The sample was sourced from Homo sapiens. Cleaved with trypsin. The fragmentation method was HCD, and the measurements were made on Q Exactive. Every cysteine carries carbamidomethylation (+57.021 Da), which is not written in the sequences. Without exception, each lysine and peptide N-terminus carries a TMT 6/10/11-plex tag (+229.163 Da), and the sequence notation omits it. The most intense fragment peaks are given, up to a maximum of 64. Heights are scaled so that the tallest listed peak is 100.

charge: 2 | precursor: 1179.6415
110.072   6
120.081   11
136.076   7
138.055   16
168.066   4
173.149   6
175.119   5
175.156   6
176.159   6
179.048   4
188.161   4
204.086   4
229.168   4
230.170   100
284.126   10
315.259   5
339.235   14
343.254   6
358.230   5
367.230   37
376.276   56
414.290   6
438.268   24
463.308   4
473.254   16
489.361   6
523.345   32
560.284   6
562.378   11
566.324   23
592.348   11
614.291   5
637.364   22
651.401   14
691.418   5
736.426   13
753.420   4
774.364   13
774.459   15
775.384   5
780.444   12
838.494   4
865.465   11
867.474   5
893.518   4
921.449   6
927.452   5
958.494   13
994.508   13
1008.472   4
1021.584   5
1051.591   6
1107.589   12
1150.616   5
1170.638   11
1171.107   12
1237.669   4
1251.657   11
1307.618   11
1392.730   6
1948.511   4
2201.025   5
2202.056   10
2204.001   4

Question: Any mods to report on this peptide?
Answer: No modification to report.

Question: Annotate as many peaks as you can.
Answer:
mz,ion
110.072,Imm-H
120.081,Imm-F
230.170,tag ion
339.235,a_1
367.230,b_1
376.276,y_1
438.268,b_2
523.345,y_2
566.324,b_3
637.364,b_4
651.401,y_3
736.426,b_5
780.444,y_4
865.465,b_6
893.518,y_5
994.508,b_7
1021.584,y_6
1107.589,b_8
1150.616,y_7
1170.638,precursor-H2O++
1171.107,precursor-NH3++
1251.657,y_8

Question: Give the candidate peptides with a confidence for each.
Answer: HAQAVEELTEQLEQFK, probability 0.99

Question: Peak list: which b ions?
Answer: b1, b2, b3, b4, b5, b6, b7 and b8.

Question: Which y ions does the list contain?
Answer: y1, y2, y3, y4, y5, y6, y7 and y8.

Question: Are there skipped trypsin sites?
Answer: Count: 0.